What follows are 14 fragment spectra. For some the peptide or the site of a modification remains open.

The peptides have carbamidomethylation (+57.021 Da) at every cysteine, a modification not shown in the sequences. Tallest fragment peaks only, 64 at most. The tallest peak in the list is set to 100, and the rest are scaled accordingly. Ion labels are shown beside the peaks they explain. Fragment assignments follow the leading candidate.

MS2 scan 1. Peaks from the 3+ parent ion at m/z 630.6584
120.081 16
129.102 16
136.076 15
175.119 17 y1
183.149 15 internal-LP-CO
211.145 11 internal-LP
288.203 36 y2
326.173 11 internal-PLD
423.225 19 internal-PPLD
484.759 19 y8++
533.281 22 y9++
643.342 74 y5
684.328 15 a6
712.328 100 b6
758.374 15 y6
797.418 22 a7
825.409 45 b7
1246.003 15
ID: RAPEEELPPLDPEEIR - 90%
Mods: none
Calculated mass: 1888.9531 Da
Species: Homo sapiens

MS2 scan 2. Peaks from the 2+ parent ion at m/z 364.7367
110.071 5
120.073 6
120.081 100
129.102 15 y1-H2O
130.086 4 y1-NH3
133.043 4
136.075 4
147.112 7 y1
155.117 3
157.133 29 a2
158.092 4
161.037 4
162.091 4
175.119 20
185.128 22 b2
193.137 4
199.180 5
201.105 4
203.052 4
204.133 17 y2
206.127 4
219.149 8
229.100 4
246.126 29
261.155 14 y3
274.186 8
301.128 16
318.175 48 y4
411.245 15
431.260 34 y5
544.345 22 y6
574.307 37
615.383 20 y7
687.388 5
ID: IALLGGGK - 99%
Mods: none
Calculated mass: 727.4592 Da
Species: Homo sapiens

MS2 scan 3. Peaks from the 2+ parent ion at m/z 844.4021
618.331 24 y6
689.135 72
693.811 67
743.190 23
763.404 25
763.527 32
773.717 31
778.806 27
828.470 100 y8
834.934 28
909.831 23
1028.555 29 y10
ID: SQGSGNEAEPLGKGNSR - 60%; alternatively anything else - 40%

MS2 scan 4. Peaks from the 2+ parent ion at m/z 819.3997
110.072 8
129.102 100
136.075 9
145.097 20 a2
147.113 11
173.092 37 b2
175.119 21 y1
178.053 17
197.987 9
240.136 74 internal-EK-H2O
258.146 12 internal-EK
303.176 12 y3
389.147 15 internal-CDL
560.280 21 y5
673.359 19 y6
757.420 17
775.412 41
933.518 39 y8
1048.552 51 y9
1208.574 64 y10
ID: TAEKCDLFIQEGAR - 99%
Mods: only the fixed ones
Calculated mass: 1636.7879 Da
Species: Homo sapiens

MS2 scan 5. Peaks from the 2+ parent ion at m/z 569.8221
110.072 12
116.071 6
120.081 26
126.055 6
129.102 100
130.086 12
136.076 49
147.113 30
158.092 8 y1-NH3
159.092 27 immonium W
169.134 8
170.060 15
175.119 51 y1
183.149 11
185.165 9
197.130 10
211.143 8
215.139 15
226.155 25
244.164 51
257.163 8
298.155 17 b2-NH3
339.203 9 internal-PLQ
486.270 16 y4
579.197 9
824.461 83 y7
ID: KWPLQPVDR - 90%
Mods: none
Calculated mass: 1137.6295 Da
Species: Homo sapiens

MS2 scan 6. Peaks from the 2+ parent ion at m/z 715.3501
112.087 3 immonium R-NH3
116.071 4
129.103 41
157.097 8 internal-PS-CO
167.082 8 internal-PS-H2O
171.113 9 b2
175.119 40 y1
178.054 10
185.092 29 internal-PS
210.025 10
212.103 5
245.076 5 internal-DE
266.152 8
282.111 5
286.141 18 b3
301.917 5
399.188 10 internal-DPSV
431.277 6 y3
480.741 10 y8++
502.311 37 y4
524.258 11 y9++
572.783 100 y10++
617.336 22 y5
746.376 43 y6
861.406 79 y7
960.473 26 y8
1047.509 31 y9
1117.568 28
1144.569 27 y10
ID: IGDPSVDEDAQKR - 99%
Mods: none
Calculated mass: 1428.6845 Da
Species: Homo sapiens

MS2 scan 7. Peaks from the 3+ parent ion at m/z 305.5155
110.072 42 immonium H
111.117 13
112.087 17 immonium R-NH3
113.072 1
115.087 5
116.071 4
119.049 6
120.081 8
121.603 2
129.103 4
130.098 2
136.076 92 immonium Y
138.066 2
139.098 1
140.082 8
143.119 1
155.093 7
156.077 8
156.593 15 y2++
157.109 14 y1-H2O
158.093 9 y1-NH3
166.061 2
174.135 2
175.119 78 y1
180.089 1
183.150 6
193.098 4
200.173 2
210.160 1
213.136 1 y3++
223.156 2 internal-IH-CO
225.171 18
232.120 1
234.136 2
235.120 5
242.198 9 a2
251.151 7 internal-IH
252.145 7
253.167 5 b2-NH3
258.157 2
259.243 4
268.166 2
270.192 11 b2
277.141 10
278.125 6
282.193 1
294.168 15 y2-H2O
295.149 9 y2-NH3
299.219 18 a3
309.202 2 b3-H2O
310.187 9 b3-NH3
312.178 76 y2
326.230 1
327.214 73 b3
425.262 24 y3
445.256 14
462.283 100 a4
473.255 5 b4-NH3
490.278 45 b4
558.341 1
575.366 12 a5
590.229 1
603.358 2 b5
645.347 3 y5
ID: RLGYIHR - 98%
Mods: none
Calculated mass: 913.5246 Da
Species: Homo sapiens

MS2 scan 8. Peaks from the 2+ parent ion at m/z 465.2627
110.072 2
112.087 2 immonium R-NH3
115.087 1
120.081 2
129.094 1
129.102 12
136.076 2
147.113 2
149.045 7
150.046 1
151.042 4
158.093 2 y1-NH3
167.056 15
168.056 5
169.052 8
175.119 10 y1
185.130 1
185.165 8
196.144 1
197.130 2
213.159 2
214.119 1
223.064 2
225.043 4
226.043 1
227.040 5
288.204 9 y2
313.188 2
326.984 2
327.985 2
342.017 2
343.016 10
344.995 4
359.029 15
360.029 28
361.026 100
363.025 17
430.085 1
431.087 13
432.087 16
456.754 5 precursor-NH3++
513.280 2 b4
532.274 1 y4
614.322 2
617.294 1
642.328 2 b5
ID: QLRDELR - 85%; alternatively anything else - 15%
Mods: none
Calculated mass: 928.5090 Da
Species: Homo sapiens

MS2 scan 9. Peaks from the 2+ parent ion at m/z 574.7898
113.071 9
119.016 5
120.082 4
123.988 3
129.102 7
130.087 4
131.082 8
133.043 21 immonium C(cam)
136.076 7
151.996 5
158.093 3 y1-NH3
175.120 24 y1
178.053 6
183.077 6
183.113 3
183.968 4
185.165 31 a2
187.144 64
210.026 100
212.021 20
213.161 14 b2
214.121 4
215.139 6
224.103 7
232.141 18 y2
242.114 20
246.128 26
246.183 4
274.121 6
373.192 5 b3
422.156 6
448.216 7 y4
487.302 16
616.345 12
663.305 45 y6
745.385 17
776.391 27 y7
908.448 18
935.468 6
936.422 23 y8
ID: VLCLSQSEGR - 99%
Mods: only the fixed ones
Calculated mass: 1147.5656 Da
Species: Homo sapiens

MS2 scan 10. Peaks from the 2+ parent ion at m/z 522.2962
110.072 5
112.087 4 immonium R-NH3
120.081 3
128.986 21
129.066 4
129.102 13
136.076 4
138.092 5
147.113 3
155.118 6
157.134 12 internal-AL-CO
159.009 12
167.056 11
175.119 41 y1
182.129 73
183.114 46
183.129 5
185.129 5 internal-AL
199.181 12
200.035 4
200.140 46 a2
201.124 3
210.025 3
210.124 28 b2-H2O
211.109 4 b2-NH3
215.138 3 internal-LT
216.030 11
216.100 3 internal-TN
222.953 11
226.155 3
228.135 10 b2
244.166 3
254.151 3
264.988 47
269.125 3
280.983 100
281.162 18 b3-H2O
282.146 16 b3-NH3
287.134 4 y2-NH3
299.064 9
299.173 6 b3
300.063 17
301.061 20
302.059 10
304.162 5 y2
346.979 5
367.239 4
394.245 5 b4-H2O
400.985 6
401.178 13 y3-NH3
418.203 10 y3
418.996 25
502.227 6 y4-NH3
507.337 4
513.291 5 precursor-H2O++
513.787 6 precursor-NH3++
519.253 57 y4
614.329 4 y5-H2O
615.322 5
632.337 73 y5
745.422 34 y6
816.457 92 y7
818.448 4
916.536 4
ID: QVALLTNER - 99%
Mods: none
Calculated mass: 1042.5771 Da
Species: Homo sapiens

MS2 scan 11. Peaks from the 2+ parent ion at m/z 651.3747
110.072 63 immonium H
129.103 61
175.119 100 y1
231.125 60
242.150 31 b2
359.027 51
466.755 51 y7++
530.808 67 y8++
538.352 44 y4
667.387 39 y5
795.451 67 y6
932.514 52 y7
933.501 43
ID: IQKHQEHILR - 99%
Mods: none
Calculated mass: 1300.7364 Da
Species: Homo sapiens

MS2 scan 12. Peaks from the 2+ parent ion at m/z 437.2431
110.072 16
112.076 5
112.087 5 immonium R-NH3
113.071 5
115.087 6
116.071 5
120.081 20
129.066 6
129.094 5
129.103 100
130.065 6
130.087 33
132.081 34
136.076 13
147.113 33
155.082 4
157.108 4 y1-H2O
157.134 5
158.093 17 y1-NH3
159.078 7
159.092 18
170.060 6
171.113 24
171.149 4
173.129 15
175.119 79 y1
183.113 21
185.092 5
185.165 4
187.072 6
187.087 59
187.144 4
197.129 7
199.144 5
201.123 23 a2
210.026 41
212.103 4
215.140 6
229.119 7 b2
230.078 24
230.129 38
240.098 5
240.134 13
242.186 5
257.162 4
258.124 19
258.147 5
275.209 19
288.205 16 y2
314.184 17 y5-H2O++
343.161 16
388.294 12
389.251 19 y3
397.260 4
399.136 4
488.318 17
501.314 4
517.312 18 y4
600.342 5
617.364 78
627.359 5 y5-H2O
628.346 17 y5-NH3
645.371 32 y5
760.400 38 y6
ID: LDQQTLR - 99%
Mods: none
Calculated mass: 872.4716 Da
Species: Homo sapiens

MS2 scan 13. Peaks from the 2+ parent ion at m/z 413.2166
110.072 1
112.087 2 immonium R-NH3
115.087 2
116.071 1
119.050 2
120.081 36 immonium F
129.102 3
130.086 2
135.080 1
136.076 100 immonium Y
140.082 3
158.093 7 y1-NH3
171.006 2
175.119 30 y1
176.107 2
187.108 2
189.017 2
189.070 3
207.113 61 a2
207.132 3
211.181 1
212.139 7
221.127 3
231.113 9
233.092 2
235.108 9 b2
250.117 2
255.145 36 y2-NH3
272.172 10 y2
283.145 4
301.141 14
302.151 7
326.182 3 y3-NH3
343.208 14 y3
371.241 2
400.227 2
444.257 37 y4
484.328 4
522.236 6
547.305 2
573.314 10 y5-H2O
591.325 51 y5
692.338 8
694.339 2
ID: AYFTAPR - 99%
Mods: none
Calculated mass: 824.4181 Da
Species: Homo sapiens

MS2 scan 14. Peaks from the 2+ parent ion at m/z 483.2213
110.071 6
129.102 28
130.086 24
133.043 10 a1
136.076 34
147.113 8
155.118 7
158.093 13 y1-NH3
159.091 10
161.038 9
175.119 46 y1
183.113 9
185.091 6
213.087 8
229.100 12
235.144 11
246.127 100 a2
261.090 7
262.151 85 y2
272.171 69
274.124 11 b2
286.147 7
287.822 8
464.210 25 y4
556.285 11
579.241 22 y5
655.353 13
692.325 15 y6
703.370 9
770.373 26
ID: CLLDSDSR - 99%
Mods: only the fixed ones
Calculated mass: 964.4284 Da
Species: Homo sapiens

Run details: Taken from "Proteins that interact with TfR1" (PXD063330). The sample was taken from Homo sapiens. Experimental condition: material: cell lysate immunoprecipitate; genotype: stable Flag-TfR1 expression; treatment: anti-Flag pull-down (bait Flag-TfR1); extract: anti-Flag immunoprecipitation, gel-excised tryptic digest. Protease: trypsin. The mass spectrometer used was Q Exactive, with HCD as the fragmentation method.